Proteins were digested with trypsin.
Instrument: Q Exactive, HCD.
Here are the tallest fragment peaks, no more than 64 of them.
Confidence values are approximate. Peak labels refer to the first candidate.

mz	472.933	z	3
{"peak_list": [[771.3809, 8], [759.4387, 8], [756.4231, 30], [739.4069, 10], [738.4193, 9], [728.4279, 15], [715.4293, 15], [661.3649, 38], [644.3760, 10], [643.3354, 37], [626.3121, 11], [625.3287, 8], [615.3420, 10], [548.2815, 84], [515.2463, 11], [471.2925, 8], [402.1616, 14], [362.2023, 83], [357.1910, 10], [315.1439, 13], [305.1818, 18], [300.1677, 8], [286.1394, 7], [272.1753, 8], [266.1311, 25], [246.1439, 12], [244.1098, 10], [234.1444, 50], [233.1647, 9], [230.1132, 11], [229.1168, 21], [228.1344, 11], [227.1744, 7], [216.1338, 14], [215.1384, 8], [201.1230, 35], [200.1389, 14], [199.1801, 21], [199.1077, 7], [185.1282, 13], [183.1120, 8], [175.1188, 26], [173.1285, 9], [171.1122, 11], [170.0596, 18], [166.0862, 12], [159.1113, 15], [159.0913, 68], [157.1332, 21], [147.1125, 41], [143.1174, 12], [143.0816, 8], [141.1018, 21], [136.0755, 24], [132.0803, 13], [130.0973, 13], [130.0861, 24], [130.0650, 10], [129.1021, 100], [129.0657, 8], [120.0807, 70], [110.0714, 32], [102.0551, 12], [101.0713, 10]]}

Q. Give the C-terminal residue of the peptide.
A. Residue: lysine (K).

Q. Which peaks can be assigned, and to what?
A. {"y1 +K": 147.1125, "y2 +S": 234.1444, "y3 +A": 305.1818, "y4 +G": 362.2023, "y5 +W": 548.2815, "y6 +L": 661.3649, "b4": 471.2925, "b6 +DG": 643.3354, "b7 +L": 756.4231, "y1-18": 129.1021, "y1-17": 130.0861, "y2-18": 216.1338, "y5-17^2+": 266.1311, "b6-18": 625.3287, "b6-17": 626.3121, "b7-18": 738.4193, "a6": 615.3420, "a7": 728.4279, "internal GA": 129.0657, "internal GL-28": 143.1174, "internal GL": 171.1122, "internal LL-28": 199.1801, "internal IT": 215.1384, "internal LL": 227.1744, "internal TQ": 230.1132, "internal WG": 244.1098, "internal LW-28": 272.1753, "internal DGL": 286.1394, "internal LW": 300.1677, "internal WGA": 315.1439, "internal LWG": 357.1910, "internal TQDG": 402.1616, "immonium Q": 101.0713, "immonium W": 159.0913}

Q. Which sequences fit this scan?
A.
1. KITQDGLLWGASK, 99%

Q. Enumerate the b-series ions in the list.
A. b4, b6 and b7.